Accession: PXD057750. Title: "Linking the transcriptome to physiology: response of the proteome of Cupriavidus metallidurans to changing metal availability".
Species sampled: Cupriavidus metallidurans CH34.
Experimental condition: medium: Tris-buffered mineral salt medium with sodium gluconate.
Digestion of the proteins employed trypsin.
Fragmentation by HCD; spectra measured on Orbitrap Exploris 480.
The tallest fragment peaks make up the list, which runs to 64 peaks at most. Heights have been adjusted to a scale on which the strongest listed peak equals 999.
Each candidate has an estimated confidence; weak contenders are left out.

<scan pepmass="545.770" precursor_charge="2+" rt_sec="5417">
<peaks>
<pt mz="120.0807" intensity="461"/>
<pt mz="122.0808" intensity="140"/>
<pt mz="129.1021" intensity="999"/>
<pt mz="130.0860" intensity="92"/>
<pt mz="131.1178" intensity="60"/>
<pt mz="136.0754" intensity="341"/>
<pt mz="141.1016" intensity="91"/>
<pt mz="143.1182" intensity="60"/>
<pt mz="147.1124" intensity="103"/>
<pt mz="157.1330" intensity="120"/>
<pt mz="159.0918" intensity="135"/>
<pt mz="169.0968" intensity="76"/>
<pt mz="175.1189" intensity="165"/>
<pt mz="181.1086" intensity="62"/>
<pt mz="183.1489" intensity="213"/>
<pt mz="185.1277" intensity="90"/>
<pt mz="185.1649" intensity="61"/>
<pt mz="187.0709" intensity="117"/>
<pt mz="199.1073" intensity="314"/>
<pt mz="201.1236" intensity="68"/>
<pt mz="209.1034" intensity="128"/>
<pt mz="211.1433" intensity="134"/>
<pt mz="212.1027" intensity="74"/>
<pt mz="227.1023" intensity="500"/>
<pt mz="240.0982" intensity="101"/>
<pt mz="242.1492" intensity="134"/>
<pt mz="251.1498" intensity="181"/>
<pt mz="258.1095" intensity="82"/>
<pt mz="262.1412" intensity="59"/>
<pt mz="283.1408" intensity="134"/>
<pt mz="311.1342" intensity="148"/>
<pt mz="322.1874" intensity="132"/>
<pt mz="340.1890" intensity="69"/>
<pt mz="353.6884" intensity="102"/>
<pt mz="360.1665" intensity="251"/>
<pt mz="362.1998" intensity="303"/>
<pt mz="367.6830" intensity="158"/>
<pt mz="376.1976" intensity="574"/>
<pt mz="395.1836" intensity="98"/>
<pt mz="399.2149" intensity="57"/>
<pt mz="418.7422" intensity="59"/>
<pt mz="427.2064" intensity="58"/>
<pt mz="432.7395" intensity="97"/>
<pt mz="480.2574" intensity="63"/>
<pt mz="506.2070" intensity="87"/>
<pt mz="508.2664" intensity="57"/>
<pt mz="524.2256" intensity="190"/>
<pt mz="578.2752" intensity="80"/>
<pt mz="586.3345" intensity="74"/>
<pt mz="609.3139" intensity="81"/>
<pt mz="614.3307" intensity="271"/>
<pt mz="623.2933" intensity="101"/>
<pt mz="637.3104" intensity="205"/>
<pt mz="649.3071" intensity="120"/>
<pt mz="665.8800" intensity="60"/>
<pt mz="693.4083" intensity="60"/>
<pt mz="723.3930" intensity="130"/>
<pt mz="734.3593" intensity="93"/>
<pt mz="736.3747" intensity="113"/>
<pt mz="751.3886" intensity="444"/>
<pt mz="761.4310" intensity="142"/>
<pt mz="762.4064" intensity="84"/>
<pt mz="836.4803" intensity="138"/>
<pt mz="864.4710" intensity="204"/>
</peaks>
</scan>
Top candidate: EGAALAFAHGF (0.85) or other (0.15)
Elemental formula: C51H71N13O14; Monoisotopic mass: 1089.5243 Da; Share of listed intensity explained: 14%; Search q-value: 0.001; Order not fixed by the main ion series: E1-G2, F7-A8, H9-F11
Peaks accounted for: 120.0807 (Imm-F) | 360.1665 (y(3)) | 311.1342 (b(4)-H2O) | 649.3071 (y(6)) | 187.0709 (b(2)) | 240.0982 (b(3)-H2O) | 762.4064 (y(7)) | 258.1095 (b(3)) | 578.2752 (y(5))